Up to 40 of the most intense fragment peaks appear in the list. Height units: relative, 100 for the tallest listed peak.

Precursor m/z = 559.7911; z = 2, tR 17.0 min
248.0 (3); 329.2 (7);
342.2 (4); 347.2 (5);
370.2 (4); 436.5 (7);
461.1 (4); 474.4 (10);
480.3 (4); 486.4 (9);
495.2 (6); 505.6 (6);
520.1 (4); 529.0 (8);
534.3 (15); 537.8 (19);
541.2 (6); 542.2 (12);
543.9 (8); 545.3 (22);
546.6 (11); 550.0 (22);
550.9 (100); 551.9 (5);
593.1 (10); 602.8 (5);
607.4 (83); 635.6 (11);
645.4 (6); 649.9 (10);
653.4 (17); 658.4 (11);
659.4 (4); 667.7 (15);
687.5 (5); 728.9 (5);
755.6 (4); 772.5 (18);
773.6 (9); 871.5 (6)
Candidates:
* C[Carbamidomethyl]SVNLANK[Carbamidomethyl]R [favoured, 70%]
* something unlisted [outside chance, 30%]
Peak identities:
mz,ion
474.4,y(3)
545.3,y(4)
658.4,y(5)
772.5,y(6)
871.5,y(7)
436.5,y(7)++
248.0,b(2)
347.2,b(3)
461.1,b(4)
645.4,b(6)
342.2,y(2)-H2O
329.2,b(3)-H2O
550.9,precursor-H2O++
659.4,y(5) isotope
773.6,y(6) isotope

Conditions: The sample under study is from Mus musculus. The digesting enzyme was trypsin. Run on LTQ Orbitrap Elite, fragmented with CID. Fragment m/z values are accurate only to about 0.5.